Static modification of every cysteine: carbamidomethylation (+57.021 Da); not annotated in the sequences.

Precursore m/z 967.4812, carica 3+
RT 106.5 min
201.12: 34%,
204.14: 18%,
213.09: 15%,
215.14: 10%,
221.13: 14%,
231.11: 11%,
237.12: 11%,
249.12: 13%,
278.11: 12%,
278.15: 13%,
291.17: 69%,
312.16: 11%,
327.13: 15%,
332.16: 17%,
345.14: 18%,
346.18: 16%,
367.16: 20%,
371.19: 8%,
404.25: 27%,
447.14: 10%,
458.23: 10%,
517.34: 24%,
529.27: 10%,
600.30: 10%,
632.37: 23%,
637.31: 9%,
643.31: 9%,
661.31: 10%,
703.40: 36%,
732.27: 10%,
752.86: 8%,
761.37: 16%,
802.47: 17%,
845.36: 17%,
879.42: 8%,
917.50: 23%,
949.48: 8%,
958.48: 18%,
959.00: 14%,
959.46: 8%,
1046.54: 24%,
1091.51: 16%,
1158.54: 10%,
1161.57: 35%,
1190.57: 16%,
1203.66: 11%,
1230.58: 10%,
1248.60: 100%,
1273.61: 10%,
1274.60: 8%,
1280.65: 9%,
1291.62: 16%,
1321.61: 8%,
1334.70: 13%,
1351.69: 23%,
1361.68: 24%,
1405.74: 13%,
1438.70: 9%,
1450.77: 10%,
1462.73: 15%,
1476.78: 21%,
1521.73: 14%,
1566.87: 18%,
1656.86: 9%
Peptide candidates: {"VTYNGSEKPDVTFTISDEDVADLISGK": "good"}
Calculated monoisotopic mass: 2899.3975 Da; Matched intensity: 66%; Bonds covered: 18 of 26; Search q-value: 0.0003; Observed mass: 2899.422 Da
Marked peaks:
201.12: 34% = b2,
204.14: 18% = y2,
213.09: 15% = int(PD),
215.14: 10% = int(TI),
221.13: 14% = int(TF-CO),
231.11: 11% = int(TF-H2O),
237.12: 11% = none,
249.12: 13% = int(TF),
278.11: 12% = int(YN),
278.15: 13% = none,
291.17: 69% = y3,
312.16: 11% = int(PDV),
327.13: 15% = none,
332.16: 17% = none,
345.14: 18% = none,
346.18: 16% = b3-H2O,
367.16: 20% = none,
371.19: 8% = none,
404.25: 27% = y4,
447.14: 10% = int(SDED),
458.23: 10% = none,
517.34: 24% = y5,
529.27: 10% = none,
600.30: 10% = none,
632.37: 23% = y6,
637.31: 9% = b12-H2O++,
643.31: 9% = none,
661.31: 10% = none,
703.40: 36% = y7,
732.27: 10% = none,
752.86: 8% = none,
761.37: 16% = b14-H2O++,
802.47: 17% = y8,
845.36: 17% = none,
879.42: 8% = b8,
917.50: 23% = y9,
949.48: 8% = none,
958.48: 18% = none,
959.00: 14% = none,
959.46: 8% = none,
1046.54: 24% = y10,
1091.51: 16% = b10,
1158.54: 10% = none,
1161.57: 35% = y11,
1190.57: 16% = b11,
1203.66: 11% = none,
1230.58: 10% = y12-H2O,
1248.60: 100% = y12,
1273.61: 10% = b12-H2O,
1274.60: 8% = b12-NH3,
1280.65: 9% = none,
1291.62: 16% = b12,
1321.61: 8% = none,
1334.70: 13% = none,
1351.69: 23% = none,
1361.68: 24% = y13,
1405.74: 13% = none,
1438.70: 9% = b13,
1450.77: 10% = none,
1462.73: 15% = y14,
1476.78: 21% = none,
1521.73: 14% = b14-H2O,
1566.87: 18% = none,
1656.86: 9% = none

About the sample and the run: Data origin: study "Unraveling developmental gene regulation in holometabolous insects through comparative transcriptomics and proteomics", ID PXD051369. In terms of species, the sample is from Bombyx mori. Recorded for this sample: material: whole animal; time: pupa, day 3 post-pupation; stage: pupa. Proteolysis: trypsin. Acquisition details: instrument Orbitrap Exploris 480, fragmentation HCD.